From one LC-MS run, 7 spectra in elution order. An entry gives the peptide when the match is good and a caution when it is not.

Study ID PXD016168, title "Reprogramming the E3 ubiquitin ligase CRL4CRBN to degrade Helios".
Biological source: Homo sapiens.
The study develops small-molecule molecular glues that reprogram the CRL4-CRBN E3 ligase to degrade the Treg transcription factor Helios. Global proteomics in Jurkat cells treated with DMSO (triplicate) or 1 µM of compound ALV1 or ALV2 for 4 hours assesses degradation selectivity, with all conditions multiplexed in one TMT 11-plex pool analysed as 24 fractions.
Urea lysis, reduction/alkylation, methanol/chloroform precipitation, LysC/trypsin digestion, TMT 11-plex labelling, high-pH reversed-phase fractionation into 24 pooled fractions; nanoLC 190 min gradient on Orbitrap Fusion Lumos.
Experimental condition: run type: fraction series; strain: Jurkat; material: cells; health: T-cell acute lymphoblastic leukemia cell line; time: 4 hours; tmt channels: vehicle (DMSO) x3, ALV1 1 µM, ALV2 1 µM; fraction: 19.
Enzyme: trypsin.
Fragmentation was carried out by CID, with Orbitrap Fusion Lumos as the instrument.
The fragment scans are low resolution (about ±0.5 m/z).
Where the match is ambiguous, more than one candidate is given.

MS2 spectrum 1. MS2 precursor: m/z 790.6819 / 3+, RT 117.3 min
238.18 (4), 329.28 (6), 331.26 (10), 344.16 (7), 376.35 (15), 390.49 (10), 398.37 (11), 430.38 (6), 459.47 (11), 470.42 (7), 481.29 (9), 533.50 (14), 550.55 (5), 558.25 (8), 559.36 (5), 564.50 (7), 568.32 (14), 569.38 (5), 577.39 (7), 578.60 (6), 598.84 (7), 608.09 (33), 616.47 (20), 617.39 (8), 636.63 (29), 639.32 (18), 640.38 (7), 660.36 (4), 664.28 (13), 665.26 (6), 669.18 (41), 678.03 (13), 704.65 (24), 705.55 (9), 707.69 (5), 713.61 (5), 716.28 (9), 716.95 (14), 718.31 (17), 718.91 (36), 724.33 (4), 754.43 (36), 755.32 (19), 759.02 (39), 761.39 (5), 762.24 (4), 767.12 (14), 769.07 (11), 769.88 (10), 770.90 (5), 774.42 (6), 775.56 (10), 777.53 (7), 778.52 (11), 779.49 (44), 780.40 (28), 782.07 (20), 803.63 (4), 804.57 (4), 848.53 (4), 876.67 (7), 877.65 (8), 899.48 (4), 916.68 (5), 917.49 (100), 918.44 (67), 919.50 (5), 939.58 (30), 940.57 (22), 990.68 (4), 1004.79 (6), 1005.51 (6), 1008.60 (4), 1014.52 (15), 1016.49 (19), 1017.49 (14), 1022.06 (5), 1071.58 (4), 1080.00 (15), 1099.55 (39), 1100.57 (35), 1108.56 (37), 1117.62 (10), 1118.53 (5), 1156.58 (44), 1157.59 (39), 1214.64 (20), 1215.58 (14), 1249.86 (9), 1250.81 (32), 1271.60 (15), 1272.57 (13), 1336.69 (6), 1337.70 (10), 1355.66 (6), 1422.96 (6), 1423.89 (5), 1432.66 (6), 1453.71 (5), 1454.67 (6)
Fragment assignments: b1 at 329.28, y3 at 344.16, b4^2+ at 390.49, b2 at 430.38, y8^2+ at 459.47, y4 at 481.29, y5 at 568.32, y5 13C at 569.38, y11-18^2+ at 598.84, y11^2+ at 608.09, b3 at 616.47, b3 13C at 617.39, y12^2+ at 636.63, y6 at 639.32, y6 13C at 640.38, b9-18^2+ at 669.18, b9^2+ at 678.03, y13^2+ at 716.28, y7 at 754.43, y7 13C at 755.32, b4 at 779.49, b4 13C at 780.40, y8-18 at 899.48, y8 at 917.49, y8 13C at 918.44, b5 at 939.58, b5 13C at 940.57, y9 at 1016.49, y9 13C at 1017.49, b6 at 1099.55, y10 at 1117.62, y10 13C at 1118.53, b7 at 1156.58, b7 13C at 1157.59, y11 at 1214.64, y11 13C at 1215.58, y12 at 1271.60, y12 13C at 1272.57, b9-18 at 1336.69, b10 at 1453.71
What it could be:
1. [TMT6plex]-VTWYC[Carbamidomethyl]C[Carbamidomethyl]GPTVYDASHMGH, probability 0.99
Modified residues: a TMT 6/10/11-plex tag on the N-terminus, carbamidomethylation on C5 and carbamidomethylation on C6; Formula: C101[13C]4H149N26[15N]O30S3; Error: +0.4 ppm; From protein: Cysteine--tRNA ligase, cytoplasmic (CARS1, P49589)

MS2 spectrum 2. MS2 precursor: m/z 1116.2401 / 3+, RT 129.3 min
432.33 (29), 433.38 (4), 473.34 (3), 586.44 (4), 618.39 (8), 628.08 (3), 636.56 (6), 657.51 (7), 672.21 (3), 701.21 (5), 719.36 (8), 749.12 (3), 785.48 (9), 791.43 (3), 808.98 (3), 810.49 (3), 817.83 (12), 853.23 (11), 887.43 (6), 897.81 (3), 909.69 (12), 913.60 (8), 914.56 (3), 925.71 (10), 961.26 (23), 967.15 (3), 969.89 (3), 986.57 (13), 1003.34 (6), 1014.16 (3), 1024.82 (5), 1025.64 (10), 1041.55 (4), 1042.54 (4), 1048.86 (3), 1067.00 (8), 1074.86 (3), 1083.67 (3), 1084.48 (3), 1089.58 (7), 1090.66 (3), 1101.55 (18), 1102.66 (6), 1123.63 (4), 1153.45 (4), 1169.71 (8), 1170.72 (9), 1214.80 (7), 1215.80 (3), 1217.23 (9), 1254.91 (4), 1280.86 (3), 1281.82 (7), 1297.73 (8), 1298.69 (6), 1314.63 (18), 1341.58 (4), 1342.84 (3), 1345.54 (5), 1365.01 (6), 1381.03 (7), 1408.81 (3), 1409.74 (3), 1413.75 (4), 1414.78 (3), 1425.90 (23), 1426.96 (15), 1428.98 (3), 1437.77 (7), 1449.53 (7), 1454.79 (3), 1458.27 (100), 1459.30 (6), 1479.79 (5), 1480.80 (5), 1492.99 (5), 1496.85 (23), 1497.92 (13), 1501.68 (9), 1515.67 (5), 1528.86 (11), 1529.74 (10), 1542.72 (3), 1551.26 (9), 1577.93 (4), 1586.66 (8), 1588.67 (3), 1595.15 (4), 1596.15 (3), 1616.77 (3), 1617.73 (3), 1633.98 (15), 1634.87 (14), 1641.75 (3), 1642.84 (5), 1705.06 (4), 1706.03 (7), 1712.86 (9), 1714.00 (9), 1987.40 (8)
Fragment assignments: b2 at 432.33, b2 13C at 433.38, y4 at 473.34, y5 at 586.44, b4 at 618.39, y6 at 657.51, b5 at 719.36, y7 at 785.48, y14^2+ at 817.83, y15^2+ at 853.23, b7 at 887.43, y16^2+ at 909.69, y8 at 913.60, y8 13C at 914.56, b17^2+ at 925.71, b18^2+ at 961.26, y17^2+ at 967.15, b8 at 986.57, y9 at 1041.55, b9-18 at 1083.67, b9 at 1101.55, b9 13C at 1102.66, y10 at 1169.71, b10 at 1214.80, b10 13C at 1215.80, b22^2+ at 1217.23, y11 at 1297.73, y11 13C at 1298.69, y25^2+ at 1314.63, b12 at 1342.84, y26^2+ at 1365.01, y12-17 at 1408.81, b13 at 1413.75, b13 13C at 1414.78, y12 at 1425.90, y12 13C at 1426.96, y13-17 at 1479.79, y13-17 13C at 1480.80, y13 at 1496.85, y13 13C at 1497.92, b27^2+ at 1501.68, b14 at 1528.86, b14 13C at 1529.74, b28^2+ at 1551.26, y14 at 1633.98, y14 13C at 1634.87, y15 at 1705.06, b16 at 1712.86, b16 13C at 1714.00
What it could be:
1. [TMT6plex]-SN[Deamidated]GETPAVDIGAADLAHAQQQQQQALQVAR with an M+1 precursor, probability 0.90
Modified residues: a TMT 6/10/11-plex tag on the N-terminus and deamidation on N2; Formula: C137[13C]4H230N43[15N]O50; From protein: Forkhead box protein P1 (FOXP1, Q9H334)

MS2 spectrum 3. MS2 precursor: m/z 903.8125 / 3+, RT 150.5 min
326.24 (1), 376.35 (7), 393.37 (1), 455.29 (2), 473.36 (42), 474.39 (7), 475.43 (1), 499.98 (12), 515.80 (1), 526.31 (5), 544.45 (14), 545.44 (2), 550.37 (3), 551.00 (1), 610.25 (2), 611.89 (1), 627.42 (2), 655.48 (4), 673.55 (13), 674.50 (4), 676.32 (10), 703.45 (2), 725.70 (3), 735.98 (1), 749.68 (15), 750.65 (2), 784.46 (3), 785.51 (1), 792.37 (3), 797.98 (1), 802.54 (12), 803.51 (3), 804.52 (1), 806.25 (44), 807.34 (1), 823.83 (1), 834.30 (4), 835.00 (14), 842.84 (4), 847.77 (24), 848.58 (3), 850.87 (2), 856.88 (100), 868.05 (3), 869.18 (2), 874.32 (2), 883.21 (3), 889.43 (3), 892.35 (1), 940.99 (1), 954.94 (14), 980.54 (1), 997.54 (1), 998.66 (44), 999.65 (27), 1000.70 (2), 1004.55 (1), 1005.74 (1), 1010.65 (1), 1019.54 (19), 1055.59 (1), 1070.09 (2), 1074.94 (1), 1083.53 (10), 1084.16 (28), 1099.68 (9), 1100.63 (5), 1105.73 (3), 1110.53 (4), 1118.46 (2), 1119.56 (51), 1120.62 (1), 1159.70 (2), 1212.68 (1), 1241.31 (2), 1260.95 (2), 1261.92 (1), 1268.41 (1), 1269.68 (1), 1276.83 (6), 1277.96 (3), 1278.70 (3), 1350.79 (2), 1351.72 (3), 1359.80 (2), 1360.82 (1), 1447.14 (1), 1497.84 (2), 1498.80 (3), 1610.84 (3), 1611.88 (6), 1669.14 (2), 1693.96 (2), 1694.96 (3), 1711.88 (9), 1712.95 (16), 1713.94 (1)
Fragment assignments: y1 at 376.35, y2-18 at 455.29, y2 at 473.36, y2 13C at 474.39, y7^2+ at 499.98, y3 at 544.45, y3 13C at 545.44, y8^2+ at 550.37, y4-18 at 655.48, y4 at 673.55, y4 13C at 674.50, b9^2+ at 676.32, b4 at 703.45, b10^2+ at 749.68, y5-18 at 784.46, y5-18 13C at 785.51, y5 at 802.54, y5 13C at 803.51, b11^2+ at 806.25, b12-18^2+ at 847.77, b12^2+ at 856.88, b14^2+ at 954.94, y7 at 998.66, y7 13C at 999.65, b16^2+ at 1083.53, y8 at 1099.68, y8 13C at 1100.63, y10 at 1359.80, y10 13C at 1360.82, b10 at 1497.84, b11 at 1610.84, b12-18 at 1693.96, b12-17 at 1694.96, b12 at 1711.88
What it could be:
1. [TMT6plex]-YGPRPEEYEFLTPVEEAPK[TMT6plex], probability 0.99
Modified residues: a TMT 6/10/11-plex tag on the N-terminus and a TMT 6/10/11-plex tag on K19; Formula: C120[13C]8H191N25[15N]2O37; Error: +2.0 ppm; From protein: Rho GDP-dissociation inhibitor 2 (ARHGDIB, P52566)

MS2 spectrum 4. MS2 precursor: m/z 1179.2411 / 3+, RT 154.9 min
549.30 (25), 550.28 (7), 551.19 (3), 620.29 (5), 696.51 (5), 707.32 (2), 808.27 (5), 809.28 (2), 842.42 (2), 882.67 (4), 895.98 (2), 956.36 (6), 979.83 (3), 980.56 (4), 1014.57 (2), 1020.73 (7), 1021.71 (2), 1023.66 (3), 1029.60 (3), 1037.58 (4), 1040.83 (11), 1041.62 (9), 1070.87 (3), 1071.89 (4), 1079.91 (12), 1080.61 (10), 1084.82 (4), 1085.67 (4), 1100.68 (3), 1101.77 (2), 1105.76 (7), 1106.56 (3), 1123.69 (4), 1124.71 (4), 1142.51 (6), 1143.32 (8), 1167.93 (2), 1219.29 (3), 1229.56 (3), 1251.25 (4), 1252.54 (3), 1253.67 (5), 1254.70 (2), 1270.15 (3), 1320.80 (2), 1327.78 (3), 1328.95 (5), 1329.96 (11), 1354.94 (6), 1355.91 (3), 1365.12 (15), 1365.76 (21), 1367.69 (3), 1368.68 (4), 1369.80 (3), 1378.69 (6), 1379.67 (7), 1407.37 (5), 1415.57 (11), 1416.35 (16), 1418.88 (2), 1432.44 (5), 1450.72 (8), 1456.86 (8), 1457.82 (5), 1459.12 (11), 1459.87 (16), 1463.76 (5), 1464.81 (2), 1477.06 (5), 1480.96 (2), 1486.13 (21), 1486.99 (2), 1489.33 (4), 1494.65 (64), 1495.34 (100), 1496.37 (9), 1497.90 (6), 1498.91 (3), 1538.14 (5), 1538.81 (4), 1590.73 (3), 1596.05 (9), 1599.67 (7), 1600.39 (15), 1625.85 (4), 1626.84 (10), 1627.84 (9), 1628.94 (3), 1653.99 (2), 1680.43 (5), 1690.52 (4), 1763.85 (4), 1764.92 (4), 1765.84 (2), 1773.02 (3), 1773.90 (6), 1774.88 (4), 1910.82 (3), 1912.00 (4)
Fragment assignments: y4 at 549.30, y4 13C at 550.28, y5 at 620.29, y6 at 707.32, y20^2+ at 1040.83, b21^2+ at 1079.91, b10 at 1100.68, b10 13C at 1101.77, b13 at 1327.78, y27^2+ at 1354.94, b27^2+ at 1365.12, y13 at 1378.69, y13 13C at 1379.67, b28^2+ at 1415.57, y29^2+ at 1418.88, b14 at 1456.86, b14 13C at 1457.82, b29^2+ at 1459.12, b30^2+ at 1494.65
What it could be:
1. [TMT6plex]-EVGGQGAGNTGGLEPVHPASLPDSSLATSAPLC[Carbamidomethyl]C[Carbamidomethyl], probability 0.90
Modified residues: a TMT 6/10/11-plex tag on the N-terminus, carbamidomethylation on C33 and carbamidomethylation on C34; Formula: C145[13C]4H240N41[15N]O53S2; Error: +2.6 ppm; From protein: Interferon regulatory factor 2-binding protein 2 (IRF2BP2, Q7Z5L9)

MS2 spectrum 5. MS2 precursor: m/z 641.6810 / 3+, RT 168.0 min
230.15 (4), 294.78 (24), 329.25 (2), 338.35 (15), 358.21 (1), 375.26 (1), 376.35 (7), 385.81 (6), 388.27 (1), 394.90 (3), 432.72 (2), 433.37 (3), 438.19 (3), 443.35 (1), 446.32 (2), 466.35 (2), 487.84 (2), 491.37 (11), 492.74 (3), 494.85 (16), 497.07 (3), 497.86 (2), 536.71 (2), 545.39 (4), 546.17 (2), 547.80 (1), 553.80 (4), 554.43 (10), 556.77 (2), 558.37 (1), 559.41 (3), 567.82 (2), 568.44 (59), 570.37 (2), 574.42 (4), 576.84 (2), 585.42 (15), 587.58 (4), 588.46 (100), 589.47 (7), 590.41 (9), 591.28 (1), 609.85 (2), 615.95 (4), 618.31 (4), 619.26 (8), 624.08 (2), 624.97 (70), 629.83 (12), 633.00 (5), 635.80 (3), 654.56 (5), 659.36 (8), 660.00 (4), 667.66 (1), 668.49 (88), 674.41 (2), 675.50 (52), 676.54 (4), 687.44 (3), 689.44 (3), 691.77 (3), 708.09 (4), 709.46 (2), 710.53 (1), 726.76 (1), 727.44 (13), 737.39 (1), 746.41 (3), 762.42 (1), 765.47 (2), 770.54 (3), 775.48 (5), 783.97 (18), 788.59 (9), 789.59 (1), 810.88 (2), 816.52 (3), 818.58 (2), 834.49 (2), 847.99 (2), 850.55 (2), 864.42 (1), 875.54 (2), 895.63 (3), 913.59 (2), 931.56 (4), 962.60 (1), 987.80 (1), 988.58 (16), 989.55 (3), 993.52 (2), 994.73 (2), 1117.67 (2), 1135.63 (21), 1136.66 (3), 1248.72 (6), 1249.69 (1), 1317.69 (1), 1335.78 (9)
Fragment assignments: y3^2+ at 294.78, b1 at 329.25, y4^2+ at 338.35, y1 at 376.35, y5^2+ at 394.90, b6^2+ at 466.35, y2 at 491.37, b7^2+ at 494.85, y7^2+ at 497.07, y8^2+ at 554.43, b8^2+ at 568.44, y3 at 588.46, y3 13C at 589.47, b3 at 590.41, b3 13C at 591.28, y9^2+ at 619.26, b9^2+ at 624.97, b10^2+ at 668.49, y4 at 675.50, y4 13C at 676.54, b4 at 687.44, y5-18 at 770.54, y5 at 788.59, y5 13C at 789.59, b5 at 816.52, b6 at 931.56, b7 at 988.58, b7 13C at 989.55, b8 at 1135.63, b8 13C at 1136.66, b9 at 1248.72, b9 13C at 1249.69, b10 at 1335.78
What it could be:
1. [TMT6plex]-VNFPEN[Deamidated]GFLSPDK[TMT6plex], probability 0.98
Modified residues: a TMT 6/10/11-plex tag on the N-terminus, deamidation on N6 and a TMT 6/10/11-plex tag on K13; Formula: C83[13C]8H137N17[15N]2O26; Error: +1.1 ppm; From protein: DnaJ homolog subfamily A member 1 (DNAJA1, P31689)

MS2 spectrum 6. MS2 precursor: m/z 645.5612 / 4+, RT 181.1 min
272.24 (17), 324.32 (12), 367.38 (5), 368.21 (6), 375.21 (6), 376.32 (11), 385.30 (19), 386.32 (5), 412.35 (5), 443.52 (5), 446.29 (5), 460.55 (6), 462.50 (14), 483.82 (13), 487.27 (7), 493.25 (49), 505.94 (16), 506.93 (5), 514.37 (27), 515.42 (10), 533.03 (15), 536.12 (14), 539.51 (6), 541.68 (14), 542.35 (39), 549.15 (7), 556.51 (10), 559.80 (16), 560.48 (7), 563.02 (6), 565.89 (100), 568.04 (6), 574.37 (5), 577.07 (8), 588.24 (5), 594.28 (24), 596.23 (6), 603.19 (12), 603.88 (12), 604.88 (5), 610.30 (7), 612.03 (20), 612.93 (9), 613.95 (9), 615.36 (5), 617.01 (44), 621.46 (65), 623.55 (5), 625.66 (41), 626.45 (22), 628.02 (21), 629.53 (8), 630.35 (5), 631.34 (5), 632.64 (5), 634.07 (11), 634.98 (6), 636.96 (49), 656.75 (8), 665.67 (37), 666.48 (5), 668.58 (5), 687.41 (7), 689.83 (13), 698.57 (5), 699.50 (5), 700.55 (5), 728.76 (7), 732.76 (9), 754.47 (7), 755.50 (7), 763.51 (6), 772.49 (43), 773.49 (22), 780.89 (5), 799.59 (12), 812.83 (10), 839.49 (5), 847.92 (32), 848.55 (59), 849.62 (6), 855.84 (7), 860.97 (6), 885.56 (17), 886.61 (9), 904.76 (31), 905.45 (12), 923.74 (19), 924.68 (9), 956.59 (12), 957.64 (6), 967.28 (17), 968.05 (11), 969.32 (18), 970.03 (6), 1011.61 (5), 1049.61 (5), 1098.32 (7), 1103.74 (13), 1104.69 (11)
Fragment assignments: y2 at 272.24, b3^2+ at 324.32, y3 at 385.30, y3 13C at 386.32, b2-98 at 412.35, b10^3+ at 493.25, y4 at 514.37, y4 13C at 515.42, b11^3+ at 542.35, b12^3+ at 565.89, b8-98^2+ at 577.07, y10^2+ at 617.01, precursor-98^4+ at 621.46, b9-98^2+ or b8^2+ at 625.66, y11^2+ at 665.67, y6-18 at 754.47, b11-98^2+ at 763.51, y6 at 772.49, y6 13C at 773.49, b12^2+ at 847.92, y7 at 885.56, y7 13C at 886.61, b13^2+ at 904.76, y15^2+ at 923.74, y8 at 956.59, y8 13C at 957.64, y16^2+ at 967.28, b14^2+ at 969.32, y9 at 1103.74, y9 13C at 1104.69
What it could be:
1. [TMT6plex]-S[Phospho]IHSFMTHPEFAIEEELPR, probability 0.65
2. [TMT6plex]-SIHS[Phospho]FMTHPEFAIEEELPR, probability 0.20
The peaks do not settle the modification site.
From protein: Plasma membrane calcium-transporting ATPase 4 (ATP2B4, P23634)

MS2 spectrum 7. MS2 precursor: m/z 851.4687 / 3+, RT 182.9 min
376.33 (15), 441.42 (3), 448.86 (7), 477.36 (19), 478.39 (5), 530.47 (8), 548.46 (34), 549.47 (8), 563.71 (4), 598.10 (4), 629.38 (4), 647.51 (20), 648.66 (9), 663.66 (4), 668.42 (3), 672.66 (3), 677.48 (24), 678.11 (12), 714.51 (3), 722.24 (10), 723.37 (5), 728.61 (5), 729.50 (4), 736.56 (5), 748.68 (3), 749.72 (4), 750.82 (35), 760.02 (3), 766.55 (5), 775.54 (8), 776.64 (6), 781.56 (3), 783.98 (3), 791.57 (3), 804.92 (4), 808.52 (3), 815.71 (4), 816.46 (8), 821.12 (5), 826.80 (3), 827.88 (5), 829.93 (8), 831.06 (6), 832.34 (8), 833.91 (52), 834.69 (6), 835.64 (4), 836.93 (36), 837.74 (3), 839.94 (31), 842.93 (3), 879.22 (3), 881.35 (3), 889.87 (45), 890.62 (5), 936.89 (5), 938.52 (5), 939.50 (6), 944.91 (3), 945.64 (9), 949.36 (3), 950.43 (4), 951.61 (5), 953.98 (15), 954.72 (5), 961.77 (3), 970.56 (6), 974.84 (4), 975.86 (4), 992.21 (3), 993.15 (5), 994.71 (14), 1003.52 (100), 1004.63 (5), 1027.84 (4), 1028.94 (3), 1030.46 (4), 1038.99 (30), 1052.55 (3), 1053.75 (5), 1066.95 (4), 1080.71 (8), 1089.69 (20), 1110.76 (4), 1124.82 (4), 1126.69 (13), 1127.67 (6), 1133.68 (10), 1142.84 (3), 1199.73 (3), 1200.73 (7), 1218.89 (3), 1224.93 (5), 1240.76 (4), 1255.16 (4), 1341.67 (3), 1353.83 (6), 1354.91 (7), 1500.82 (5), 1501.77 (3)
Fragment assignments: y1 at 376.33, y2 at 477.36, y2 13C at 478.39, y3 at 548.46, y3 13C at 549.47, y4 at 647.51, y4 13C at 648.66, b11^2+ at 677.48, b5 at 728.61, b12^2+ at 750.82, y5 at 775.54, b14^2+ at 889.87, y6 at 938.52, b15^2+ at 953.98, b16^2+ at 1003.52, b17^2+ at 1038.99, b9 at 1126.69, b9 13C at 1127.67, y8 at 1199.73, b10 at 1240.76, b11 at 1353.83, b12 at 1500.82, b12 13C at 1501.77
What it could be:
1. [TMT6plex]-LGVNN[Deamidated]NQGVNIFNYQVATK[TMT6plex], probability 0.45
2. [TMT6plex]-LGVN[Deamidated]NNQGVNIFNYQVATK[TMT6plex], probability 0.35
3. [TMT6plex]-LGVNNN[Deamidated]QGVNIFNYQVATK[TMT6plex], probability 0.10
The peaks do not settle the modification site.
From protein: Rabankyrin-5 (ANKFY1, Q9P2R3)